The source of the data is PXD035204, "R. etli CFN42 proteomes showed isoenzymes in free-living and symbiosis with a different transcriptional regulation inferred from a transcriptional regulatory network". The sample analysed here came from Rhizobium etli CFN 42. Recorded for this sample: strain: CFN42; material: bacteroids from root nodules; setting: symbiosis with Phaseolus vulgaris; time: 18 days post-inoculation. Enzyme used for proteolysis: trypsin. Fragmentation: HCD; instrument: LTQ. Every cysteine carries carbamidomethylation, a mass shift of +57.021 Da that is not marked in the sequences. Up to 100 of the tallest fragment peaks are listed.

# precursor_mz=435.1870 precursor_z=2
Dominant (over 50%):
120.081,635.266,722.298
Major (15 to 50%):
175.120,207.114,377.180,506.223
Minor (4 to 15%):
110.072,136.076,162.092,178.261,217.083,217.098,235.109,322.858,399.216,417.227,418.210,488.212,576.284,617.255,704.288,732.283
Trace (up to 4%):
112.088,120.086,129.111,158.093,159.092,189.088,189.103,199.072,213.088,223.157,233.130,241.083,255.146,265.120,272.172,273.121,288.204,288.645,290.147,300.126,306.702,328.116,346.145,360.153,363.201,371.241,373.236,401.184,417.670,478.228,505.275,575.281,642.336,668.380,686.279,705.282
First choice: FSEESDR
Probability: 99%
Modified residues: none | Precursor error: +3.6 ppm | Matched intensity: 81% | Source protein: DNA 3'-5' helicase (RHE_CH00026, Q2KE77) | Location: 473-479 | Species: Rhizobium etli | Precursor neutral mass: 868.359 Da | Residues the ladder does not order: none
Explained peaks: 112.088 = immonium R-NH3, 120.081 = immonium F, 158.093 = y1-NH3, 175.120 = y1, 189.088 = int(SE-CO), 199.072 = int(SE-H2O), 207.114 = a2, 217.083 = int(SE), 217.098 = b2-H2O, 235.109 = b2, 273.121 = y2-NH3, 290.147 = y2, 346.145 = b3-H2O, 360.153 = y3-NH3, 377.180 = y3, 488.212 = y4-H2O, 506.223 = y4, 617.255 = y5-H2O, 635.266 = y5, 704.288 = y6-H2O, 722.298 = y6